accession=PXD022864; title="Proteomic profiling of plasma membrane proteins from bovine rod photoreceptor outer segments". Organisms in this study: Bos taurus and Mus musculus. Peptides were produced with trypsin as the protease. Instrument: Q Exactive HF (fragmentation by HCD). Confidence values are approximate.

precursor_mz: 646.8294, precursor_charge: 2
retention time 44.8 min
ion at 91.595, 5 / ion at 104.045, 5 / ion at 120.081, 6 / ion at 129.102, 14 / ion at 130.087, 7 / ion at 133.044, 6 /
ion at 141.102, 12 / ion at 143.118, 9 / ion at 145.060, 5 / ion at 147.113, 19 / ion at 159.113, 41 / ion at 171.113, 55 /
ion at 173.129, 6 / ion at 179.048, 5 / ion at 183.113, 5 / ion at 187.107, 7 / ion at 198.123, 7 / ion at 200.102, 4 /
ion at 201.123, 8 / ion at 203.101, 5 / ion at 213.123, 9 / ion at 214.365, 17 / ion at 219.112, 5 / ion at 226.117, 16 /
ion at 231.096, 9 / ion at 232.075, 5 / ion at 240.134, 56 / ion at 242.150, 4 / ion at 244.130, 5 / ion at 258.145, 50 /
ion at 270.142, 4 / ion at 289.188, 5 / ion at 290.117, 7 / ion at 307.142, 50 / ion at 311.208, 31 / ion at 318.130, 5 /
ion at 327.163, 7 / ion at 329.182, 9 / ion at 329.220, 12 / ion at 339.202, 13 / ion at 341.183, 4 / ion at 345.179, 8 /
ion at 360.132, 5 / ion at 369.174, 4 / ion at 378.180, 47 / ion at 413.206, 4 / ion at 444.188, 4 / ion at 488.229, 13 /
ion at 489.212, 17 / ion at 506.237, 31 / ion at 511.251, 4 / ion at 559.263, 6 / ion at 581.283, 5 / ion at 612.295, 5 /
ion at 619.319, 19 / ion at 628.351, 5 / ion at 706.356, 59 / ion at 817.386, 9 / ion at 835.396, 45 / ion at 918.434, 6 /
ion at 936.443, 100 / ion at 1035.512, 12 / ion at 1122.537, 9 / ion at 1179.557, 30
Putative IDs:
1) IGSVTESIQAC[Carbamidomethyl]K: 50%
2) IGSVTESLQAC[Carbamidomethyl]K: 50%
Marked peaks, taking the likeliest candidate:
129.102  y1-H2O
130.087  y1-NH3
133.044  imm C(cam)
143.118  a2
145.060  internal-GS
147.113  y1
159.113  internal-SV-CO
171.113  b2
173.129  internal-VT-CO
183.113  internal-VT-H2O
187.107  internal-SV
200.102  internal-QA
201.123  internal-VT
203.101  internal-TE-CO
226.117  internal-GSV-H2O
231.096  internal-TE
232.075  internal-AC[Carbamidomethyl]
240.134  b3-H2O
242.150  internal-IQ
244.130  internal-GSV
258.145  b3
290.117  y2-NH3
307.142  y2
318.130  internal-TES
329.182  internal-SIQ
339.202  b4-H2O
345.179  internal-GSVT
360.132  internal-QAC[Carbamidomethyl]
378.180  y3
488.229  y4-H2O
489.212  y4-NH3
506.237  y4
581.283  y11-H2O++
619.319  y5
706.356  y6
817.386  y7-H2O
835.396  y7
918.434  y8-H2O
936.443  y8
1035.512  y9
1122.537  y10
1179.557  y11